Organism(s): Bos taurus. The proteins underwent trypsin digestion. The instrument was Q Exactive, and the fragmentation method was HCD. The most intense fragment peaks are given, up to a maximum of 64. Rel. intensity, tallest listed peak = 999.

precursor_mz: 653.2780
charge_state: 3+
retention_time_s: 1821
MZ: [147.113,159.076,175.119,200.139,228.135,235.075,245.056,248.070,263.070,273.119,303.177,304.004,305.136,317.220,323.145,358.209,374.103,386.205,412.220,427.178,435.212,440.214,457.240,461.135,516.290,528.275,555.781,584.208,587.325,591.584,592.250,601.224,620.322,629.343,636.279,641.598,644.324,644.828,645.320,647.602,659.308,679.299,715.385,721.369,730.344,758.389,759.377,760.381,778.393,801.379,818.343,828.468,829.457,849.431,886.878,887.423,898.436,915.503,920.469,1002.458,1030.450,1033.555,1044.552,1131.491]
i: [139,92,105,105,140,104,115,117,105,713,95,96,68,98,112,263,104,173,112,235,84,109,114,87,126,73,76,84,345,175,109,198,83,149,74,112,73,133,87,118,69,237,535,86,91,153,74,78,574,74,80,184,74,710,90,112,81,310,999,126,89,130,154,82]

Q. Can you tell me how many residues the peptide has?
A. It has 15 residues.

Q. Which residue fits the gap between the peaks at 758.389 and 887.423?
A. For a gap of 129.034, the match is glutamate (E), with residue mass 129.043.

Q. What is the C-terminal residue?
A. Residue: lysine (K).

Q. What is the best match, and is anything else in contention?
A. ANHYDPEEDEEYYRK
Chance of being right: 99%

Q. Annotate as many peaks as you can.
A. 147.113 = y1 | 305.136 = b3-H2O | 323.145 = b3 | 435.212 = y6-H2O^2 | 584.208 = b5-NH3 | 591.584 = y13^3 | 629.343 = y4 | 647.602 = precursor-NH3^3 | 679.299 = y10^2 | 758.389 = y5 | 818.343 = y12^2 | 886.878 = y13^2 | 887.423 = y6 | 1002.458 = y7 | 1131.491 = y8